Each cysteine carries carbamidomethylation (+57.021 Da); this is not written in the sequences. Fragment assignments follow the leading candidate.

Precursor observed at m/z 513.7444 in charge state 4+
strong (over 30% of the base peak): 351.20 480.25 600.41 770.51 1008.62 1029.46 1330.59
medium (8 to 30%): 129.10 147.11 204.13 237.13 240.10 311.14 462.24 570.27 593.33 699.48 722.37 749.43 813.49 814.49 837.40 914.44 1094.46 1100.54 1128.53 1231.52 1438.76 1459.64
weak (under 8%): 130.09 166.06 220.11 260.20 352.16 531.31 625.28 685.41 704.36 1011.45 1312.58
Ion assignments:
| m/z | ion |
|---|---|
| 129.10 | y1-H2O |
| 130.09 | y1-NH3 |
| 147.11 | y1 |
| 204.13 | y2 |
| 237.13 | b2 |
| 351.20 | y3 |
| 352.16 | b3 |
| 462.24 | y4-H2O |
| 480.25 | y4 |
| 570.27 | b5 |
| 593.33 | y5 |
| 704.36 | y6-H2O |
| 722.37 | y6 |
| 837.40 | y7 |
| 914.44 | b8 |
| 1011.45 | b9-H2O |
| 1029.46 | b9 |
| 1100.54 | a10 |
| 1128.53 | b10 |
| 1312.58 | b12-H2O |
| 1330.59 | b12 |
| 1459.64 | b13 |
Peptide matches:
1. VHDAFKTDDVSDEIEFGK [0.99]
Modifications: none; Molecular formula: C90H134N22O33; Theoretical neutral mass: 2050.9484 Da; Precursor error: +0.1 ppm; Share of listed intensity explained: 56%; Backbone bonds with an ion: 13 of 17; Species: Trichoplusia ni; Observed mass: 2050.948 Da

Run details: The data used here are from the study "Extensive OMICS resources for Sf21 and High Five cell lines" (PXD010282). Organisms in this study: Spodoptera frugiperda and Trichoplusia ni. Sample conditions: strain: High Five; material: cells; extract: tryptic peptides, high pH reversed-phase prefractionated; method: MaxQuant Andromeda peak list, HCD FTMS. Enzymatic digestion was performed using trypsin. Fragment m/z values are singly charged equivalents where a charge could be assigned, and as recorded otherwise.